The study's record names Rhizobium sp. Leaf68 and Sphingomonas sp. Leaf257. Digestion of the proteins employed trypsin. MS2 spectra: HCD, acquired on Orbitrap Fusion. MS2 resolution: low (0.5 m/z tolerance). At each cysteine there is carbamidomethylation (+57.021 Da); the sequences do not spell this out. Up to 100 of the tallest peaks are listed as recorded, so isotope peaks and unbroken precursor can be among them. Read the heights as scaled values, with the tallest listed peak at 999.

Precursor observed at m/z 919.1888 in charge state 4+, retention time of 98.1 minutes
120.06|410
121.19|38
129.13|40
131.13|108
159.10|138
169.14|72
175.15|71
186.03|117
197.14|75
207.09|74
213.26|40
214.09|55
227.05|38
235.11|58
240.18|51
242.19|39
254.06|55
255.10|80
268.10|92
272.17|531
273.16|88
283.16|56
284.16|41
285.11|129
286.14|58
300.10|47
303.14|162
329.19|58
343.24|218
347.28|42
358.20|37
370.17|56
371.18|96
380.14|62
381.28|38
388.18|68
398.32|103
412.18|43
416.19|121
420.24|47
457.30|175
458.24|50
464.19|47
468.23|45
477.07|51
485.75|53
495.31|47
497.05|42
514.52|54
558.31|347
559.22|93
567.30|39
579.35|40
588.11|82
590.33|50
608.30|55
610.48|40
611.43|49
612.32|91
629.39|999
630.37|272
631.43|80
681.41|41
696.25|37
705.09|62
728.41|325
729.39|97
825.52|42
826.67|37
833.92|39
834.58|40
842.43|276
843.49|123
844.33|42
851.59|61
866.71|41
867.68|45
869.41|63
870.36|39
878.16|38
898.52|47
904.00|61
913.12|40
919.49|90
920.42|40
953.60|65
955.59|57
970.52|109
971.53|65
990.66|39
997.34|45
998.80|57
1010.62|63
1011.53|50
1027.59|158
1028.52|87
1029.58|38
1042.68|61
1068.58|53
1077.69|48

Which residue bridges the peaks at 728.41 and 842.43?
The residue mass of asparagine (N) is 114.04, which matches the gap of 114.02.

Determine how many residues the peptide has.
34 residues in total.

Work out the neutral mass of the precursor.
3672.726 Da, obtained as 4 × (m/z − 1.00728).

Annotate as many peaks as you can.
120.06 → immonium F
131.13 → a2
159.10 → b2
175.15 → y1
272.17 → y2 or b3
329.19 → b4
343.24 → y3
416.19 → b5
457.30 → y4
458.24 → y4 M+1
495.31 → b6-H2O
558.31 → y5
559.22 → y5 M+1
588.11 → y11++
612.32 → b7
629.39 → y6
630.37 → y6 M+1
728.41 → y7
729.39 → y7 M+1
842.43 → y8
843.49 → y8 M+1
970.52 → y9
971.53 → y9 M+1
1027.59 → y10
1028.52 → y10 M+1

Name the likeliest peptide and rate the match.
SAIGSPVATIQMEDYDKCDAIFSFGQNVATNAPR (high, 99%)

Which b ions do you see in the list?
b2, b4, b5 and b7.

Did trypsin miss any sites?
The count is 1, after K17.